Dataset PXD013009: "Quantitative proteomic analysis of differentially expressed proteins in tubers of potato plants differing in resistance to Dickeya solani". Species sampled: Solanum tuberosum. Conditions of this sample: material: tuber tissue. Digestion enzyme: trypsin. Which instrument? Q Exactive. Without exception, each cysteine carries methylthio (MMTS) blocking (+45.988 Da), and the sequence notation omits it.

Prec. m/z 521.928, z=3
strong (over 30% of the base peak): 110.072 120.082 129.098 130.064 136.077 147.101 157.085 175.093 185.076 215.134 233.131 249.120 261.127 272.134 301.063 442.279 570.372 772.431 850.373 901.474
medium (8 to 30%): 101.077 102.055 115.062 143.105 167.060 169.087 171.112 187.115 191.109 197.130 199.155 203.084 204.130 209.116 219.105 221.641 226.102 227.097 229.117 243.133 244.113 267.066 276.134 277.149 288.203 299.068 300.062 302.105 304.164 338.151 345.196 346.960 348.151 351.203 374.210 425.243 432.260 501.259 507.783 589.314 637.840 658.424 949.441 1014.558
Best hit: DSSPYLESDKPAVR
Probability: 99%
PTMs: none
Matched intensity: 21%
Backbone bonds with an ion: 7 of 13
Precursor neutral mass: 1562.762 Da
Residues whose order the peaks leave open: D1-S3, S8-D9, P11-R14
Fragment assignments: imm. E at 102.055, imm. Y at 136.077, y4++ at 221.641, PYL internal at 374.210, y4+ at 442.279, y9++ at 507.783, y5+ at 570.372, y10++ at 589.314, y11++ at 637.840, y7+ at 772.431, y8+ at 901.474, y9+ at 1014.558